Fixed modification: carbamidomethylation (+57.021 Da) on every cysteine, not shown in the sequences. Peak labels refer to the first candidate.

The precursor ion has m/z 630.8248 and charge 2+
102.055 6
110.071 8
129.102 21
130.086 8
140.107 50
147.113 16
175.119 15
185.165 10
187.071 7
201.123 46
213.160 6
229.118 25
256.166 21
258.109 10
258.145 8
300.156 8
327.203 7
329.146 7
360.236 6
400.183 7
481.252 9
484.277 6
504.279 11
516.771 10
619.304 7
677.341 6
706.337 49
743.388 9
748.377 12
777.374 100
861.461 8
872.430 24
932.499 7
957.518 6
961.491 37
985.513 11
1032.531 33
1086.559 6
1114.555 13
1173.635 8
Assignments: 777.37: y7, 706.34: y6, 201.12: a2, 961.49: y8, 1032.53: y9, 229.12: b2, 256.17: internal-AK(prop), 175.12: y1, 504.28: y4, 516.77: y9(2+), 481.25: y8(2+), 300.16: b3, 327.20: internal-AK(prop)A, 619.30: y5, 484.28: b4, 102.06: imm(E)
ID: DIAK(prop)ASDEVTR
How sure: 90%
PTMs: propionylation on K4
Chemical formula: C52H89N15O21
Monoisotopic mass: 1259.6357 Da
Precursor mass error: -0.6 ppm
Explained intensity: 59%
Backbone bonds with an ion: 7 of 10
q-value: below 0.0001
Protein match: Vinculin (VCL, P18206)
Location: 1021-1031
Taxon: Homo sapiens
Measured neutral mass: 1259.635 Da
Order not fixed by the main ion series: D1-I2, E8-T10

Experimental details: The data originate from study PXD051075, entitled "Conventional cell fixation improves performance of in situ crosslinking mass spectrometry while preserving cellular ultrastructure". Organisms in this study: Escherichia coli and Homo sapiens. The sample was digested using trypsin. Measured on Orbitrap Eclipse (HCD).